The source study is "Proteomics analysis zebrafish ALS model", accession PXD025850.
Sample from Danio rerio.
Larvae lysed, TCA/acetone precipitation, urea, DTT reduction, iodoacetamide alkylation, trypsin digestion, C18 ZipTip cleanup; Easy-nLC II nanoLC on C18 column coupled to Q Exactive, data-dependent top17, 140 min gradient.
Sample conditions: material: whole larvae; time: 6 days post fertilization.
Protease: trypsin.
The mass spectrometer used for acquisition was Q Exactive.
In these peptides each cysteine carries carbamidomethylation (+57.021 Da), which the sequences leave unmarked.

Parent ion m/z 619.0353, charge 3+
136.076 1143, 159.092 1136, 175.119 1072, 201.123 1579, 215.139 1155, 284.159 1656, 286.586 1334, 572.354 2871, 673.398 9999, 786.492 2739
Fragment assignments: {"y1 +R": 175.119, "y5": 572.354, "y6 +T": 673.398, "y7 +L": 786.492, "b2 +LT": 215.139, "b3-H2O": 284.159, "int SI": 201.123}
Peptide call: LTSIILAEDILTGQVLR
Estimated probability: 0.90
Calculated mass: 1854.0826 Da
Precursor mass error: +0.8 ppm
Source protein: Nuclear pore membrane glycoprotein 210 (nup210, F1QC46)
Protein positions: 87-103
Organism: Danio rerio
Observed mass: 1854.084 Da